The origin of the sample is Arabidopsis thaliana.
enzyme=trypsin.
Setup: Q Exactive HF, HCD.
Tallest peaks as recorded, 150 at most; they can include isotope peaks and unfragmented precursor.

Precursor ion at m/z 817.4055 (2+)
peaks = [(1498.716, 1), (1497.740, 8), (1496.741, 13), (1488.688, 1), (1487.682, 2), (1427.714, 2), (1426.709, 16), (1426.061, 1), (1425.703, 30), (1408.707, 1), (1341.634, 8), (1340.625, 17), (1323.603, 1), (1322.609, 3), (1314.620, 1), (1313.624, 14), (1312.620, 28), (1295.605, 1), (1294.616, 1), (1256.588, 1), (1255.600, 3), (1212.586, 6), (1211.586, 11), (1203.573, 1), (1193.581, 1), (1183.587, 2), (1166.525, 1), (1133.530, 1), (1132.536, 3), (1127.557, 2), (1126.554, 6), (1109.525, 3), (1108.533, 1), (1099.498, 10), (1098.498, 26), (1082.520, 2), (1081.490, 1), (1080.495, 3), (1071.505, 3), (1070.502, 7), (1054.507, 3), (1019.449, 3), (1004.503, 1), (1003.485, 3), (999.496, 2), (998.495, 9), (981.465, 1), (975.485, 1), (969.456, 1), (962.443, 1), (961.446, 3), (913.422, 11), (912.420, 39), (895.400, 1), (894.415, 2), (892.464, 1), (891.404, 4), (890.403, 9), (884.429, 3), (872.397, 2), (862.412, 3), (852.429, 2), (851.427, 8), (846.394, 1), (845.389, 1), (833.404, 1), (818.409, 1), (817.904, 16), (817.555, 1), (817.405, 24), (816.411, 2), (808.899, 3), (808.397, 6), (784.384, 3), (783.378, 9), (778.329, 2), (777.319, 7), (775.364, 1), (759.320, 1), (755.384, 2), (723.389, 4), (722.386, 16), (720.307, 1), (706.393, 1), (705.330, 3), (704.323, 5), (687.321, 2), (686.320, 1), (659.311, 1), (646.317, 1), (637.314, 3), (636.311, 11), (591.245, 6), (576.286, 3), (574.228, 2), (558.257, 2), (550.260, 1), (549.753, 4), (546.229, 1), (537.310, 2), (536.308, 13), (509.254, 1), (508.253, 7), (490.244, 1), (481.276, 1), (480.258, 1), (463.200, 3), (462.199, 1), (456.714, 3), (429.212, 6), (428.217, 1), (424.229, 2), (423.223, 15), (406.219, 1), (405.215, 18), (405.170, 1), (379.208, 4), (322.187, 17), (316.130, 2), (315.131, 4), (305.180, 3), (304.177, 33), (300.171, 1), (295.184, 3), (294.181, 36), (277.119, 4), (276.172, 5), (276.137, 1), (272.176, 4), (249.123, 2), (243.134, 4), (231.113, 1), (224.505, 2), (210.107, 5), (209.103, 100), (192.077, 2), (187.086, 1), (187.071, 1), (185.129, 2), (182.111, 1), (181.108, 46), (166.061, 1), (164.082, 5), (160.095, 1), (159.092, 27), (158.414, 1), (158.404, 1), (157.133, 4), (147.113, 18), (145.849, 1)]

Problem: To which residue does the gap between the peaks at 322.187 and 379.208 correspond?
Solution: The difference is 57.021, which corresponds to glycine (G), residue mass 57.021.

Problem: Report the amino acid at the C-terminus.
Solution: Lysine (K).

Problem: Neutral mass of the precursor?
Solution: From (m/z − 1.00728) × 2 we get 1632.796 Da.

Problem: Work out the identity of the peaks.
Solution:
| m/z | ion |
|---|---|
| 147.113 | y1 |
| 157.133 | int(AI-CO) |
| 159.092 | immonium W |
| 160.095 | immonium W 13C |
| 181.108 | a2 |
| 182.111 | a2 13C |
| 185.129 | int(AI) |
| 187.071 | int(GE) |
| 209.103 | b2 |
| 210.107 | b2 13C |
| 243.134 | int(IE) |
| 249.123 | int(FE-CO) |
| 272.176 | int(WI-CO) |
| 276.137 | int(QF) |
| 276.172 | y2-H2O |
| 277.119 | int(FE) |
| 294.181 | y2 |
| 295.184 | y2 13C |
| 300.171 | int(WI) |
| 304.177 | b3-H2O |
| 305.180 | b3-H2O 13C |
| 315.131 | int(GEQ) |
| 316.130 | int(EW) |
| 322.187 | b3 |
| 379.208 | b4 |
| 405.215 | y3-H2O |
| 406.219 | y3-H2O 13C |
| 423.223 | y3 |
| 424.229 | y3 13C |
| 428.217 | int(IGEQ) |
| 429.212 | int(EWI) |
| 456.714 | b8^2+ |
| 462.199 | int(GEQF) |
| 463.200 | int(FEW) |
| 480.258 | a5 |
| 490.244 | b5-H2O |
| 508.253 | b5 |
| 509.254 | b5 13C |
| 536.308 | y4 |
| 537.310 | y4 13C |
| 549.753 | b9^2+ |
| 558.257 | int(EWIE) |
| 636.311 | b6 |
| 637.314 | b6 13C |
| 722.386 | y5 |
| 723.389 | y5 13C |
| 755.384 | a7 |
| 783.378 | b7 |
| 784.384 | b7 13C |
| 808.397 | prec-H2O^2+ |
| 808.899 | prec-H2O^2+ 13C |
| 817.405 | prec^2+ |
| 817.904 | prec^2+ 13C |
| 818.409 | prec^2+ 13C2 |
| 851.427 | y6 |
| 852.429 | y6 13C |
| 884.429 | a8 |
| 894.415 | b8-H2O |
| 895.400 | b8-NH3 |
| 912.420 | b8 |
| 913.422 | b8 13C |
| 981.465 | y7-NH3 |
| 998.495 | y7 |
| 999.496 | y7 13C |
| 1070.502 | a9 |
| 1071.505 | a9 13C |
| 1080.495 | b9-H2O |
| 1081.490 | b9-H2O 13C |
| 1098.498 | b9 |
| 1099.498 | b9 13C |
| 1109.525 | y8-NH3 |
| 1126.554 | y8 |
| 1127.557 | y8 13C |
| 1183.587 | a10 |
| 1193.581 | b10-H2O |
| 1211.586 | b10 |
| 1212.586 | b10 13C |
| 1255.600 | y9 |
| 1294.616 | y10-H2O |
| 1312.620 | y10 |
| 1313.624 | y10 13C |
| 1314.620 | y10 13C2 |
| 1322.609 | b11-H2O |
| 1323.603 | b11-H2O 13C |
| 1340.625 | b11 |
| 1341.634 | b11 13C |
| 1425.703 | y11 |
| 1426.709 | y11 13C |
| 1427.714 | y11 13C2 |
| 1487.682 | b12 |
| 1488.688 | b12 13C |
| 1496.741 | y12 |
| 1497.740 | y12 13C |

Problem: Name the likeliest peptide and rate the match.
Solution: HAIGEQFEWIEFK (prob. 99%)

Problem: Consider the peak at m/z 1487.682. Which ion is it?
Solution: m/z 1487.682 represents b12, namely the first 12 residues (HAIGEQFEWIEF), charge 1+.

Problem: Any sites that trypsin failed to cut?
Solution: It has none.

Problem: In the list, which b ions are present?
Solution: b2, b3, b4, b5, b6, b7, b8, b9, b10, b11 and b12.